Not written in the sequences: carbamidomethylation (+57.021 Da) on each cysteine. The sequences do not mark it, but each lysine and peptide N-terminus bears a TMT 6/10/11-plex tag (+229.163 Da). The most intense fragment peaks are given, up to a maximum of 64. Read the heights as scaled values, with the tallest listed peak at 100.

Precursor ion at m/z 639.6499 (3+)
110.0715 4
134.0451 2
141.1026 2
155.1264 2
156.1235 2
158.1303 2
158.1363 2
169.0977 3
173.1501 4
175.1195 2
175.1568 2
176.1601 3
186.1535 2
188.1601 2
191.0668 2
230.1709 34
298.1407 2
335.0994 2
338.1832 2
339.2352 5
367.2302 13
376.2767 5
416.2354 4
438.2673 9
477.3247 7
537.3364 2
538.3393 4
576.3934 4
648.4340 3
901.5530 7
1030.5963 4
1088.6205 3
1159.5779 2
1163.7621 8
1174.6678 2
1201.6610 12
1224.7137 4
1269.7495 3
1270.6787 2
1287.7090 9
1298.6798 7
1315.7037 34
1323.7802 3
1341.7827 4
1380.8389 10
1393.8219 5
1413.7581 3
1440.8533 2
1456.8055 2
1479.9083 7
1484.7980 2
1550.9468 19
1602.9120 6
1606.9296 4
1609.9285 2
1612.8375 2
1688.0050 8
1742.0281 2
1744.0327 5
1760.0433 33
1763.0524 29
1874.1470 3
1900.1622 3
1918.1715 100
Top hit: ADAGKEGNNPAENGD
P(correct): 99%
Next best: none in contention
Modified residues: only the fixed ones
Chemical formula: C72[13C]8H127N21[15N]2O31
Calculated monoisotopic mass: 1915.9277 Da
Mass error: +0.1 ppm
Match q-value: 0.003
Observed mass: 1915.928 Da
Peptide ends: one end was not made by the enzyme
Order not fixed by the main ion series: A1-D2, A3-K5, G7-N8, P10-E12
Fragment assignments: 134.0451 [y1+], 191.0668 [y2+], 230.1709 [tag ion], 416.2354 [b2+], 901.5530 [b5+], 1030.5963 [b6+], 1201.6610 [b8+], 1287.7090 [a9+], 1298.6798 [b9-NH3+], 1315.7037 [b9+], 1612.8375 [b12+]

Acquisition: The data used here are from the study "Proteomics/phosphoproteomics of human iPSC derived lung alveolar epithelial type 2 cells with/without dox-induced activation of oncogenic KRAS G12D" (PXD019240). Species of origin: Homo sapiens. Enzyme: trypsin. Instrument used: Q Exactive HF-X. Note that fragments of known charge are reported as if singly charged.